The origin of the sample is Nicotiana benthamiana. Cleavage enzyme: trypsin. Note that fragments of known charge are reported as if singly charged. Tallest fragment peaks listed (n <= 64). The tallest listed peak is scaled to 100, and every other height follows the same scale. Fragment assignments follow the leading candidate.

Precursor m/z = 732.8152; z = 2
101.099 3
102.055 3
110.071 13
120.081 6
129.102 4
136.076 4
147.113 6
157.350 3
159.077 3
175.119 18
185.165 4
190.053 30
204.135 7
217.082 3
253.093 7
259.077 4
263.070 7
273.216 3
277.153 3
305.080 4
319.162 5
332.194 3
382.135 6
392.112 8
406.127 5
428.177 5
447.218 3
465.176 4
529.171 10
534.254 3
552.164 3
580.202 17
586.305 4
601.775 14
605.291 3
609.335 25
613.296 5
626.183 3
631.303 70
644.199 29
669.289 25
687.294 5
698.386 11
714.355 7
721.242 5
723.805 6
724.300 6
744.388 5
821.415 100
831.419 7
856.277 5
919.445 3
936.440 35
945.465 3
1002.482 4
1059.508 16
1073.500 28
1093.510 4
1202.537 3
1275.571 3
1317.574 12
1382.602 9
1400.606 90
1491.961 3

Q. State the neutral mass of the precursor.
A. Computed: 1463.616 Da. Method: (m/z − 1.00728) × 2.

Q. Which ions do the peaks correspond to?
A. y1-H2O = 129.10, y1 = 147.11, b1 = 190.05, y2 = 204.14, b2 = 305.08, y3 = 319.16, b3 = 406.13, PSGAD internal = 428.18, y5 = 447.22, y6 = 534.25, y7-H2O = 613.30, y7 = 631.30, b7 = 721.24, p-H2O++ = 723.81, p-NH3++ = 724.30, y8 = 744.39, y9 = 831.42, y10 = 945.47, y11 = 1002.48, y12 = 1059.51, y14 = 1275.57

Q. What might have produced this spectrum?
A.
1) [Acetyl]-M[Oxidation]DTGGNSLPSGADGK (0.99)

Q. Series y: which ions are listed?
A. y1, y2, y3, y5, y6, y7, y8, y9, y10, y11, y12 and y14.

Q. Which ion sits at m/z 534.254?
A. The peak at m/z 534.254 comes from y6, that is, the last 6 residues (SGADGK), charge 1+.

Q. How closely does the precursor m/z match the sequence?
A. The calculated m/z comes out at 732.8172, for an error of -2.7 ppm.